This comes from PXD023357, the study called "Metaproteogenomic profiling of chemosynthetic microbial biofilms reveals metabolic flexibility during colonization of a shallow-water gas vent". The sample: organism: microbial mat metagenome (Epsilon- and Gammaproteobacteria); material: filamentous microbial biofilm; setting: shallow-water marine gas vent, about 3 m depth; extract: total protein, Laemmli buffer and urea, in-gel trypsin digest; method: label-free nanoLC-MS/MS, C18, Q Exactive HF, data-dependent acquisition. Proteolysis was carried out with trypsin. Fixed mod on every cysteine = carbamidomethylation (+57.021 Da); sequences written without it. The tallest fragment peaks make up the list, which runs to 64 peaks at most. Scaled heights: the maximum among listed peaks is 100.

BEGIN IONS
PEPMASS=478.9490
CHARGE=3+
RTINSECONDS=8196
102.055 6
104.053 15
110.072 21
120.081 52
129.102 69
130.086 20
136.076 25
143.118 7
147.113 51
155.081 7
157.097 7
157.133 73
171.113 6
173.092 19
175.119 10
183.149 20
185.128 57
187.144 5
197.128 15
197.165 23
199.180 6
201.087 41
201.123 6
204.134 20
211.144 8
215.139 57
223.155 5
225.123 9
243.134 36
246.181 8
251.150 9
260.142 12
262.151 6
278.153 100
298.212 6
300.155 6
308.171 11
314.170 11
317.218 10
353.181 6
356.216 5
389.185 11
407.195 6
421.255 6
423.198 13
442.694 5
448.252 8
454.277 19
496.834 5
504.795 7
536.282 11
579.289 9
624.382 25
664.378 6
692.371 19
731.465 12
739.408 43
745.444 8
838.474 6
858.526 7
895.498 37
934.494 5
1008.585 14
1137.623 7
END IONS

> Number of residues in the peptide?
Number of residues: 14.

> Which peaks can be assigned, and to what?
ion	m/z
y1	147.113
y2	204.134
y3	317.218
y4	454.277
y6	624.382
y7	739.408
y8	838.474
y9	895.498
y9++	448.252
y10	1008.585
y10++	504.795
y11	1137.623
b2	185.128
b3	298.212
y1-H2O	129.102
y1-NH3	130.086
a2	157.133
internal ELG	300.155
internal GLH	308.171
internal AIE	314.170
internal IEL	356.216
internal GLHI	421.255
internal DGLH	423.198
E immonium	102.055
H immonium	110.072

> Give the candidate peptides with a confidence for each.
LAIELGVDGLHIGK, firm, 99%

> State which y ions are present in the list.
y1, y2, y3, y4, y6, y7, y8, y9, y10 and y11.

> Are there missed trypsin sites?
None.

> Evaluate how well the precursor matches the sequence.
Calculated m/z: 478.9487; error: +0.7 ppm.

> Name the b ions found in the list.
b2 and b3.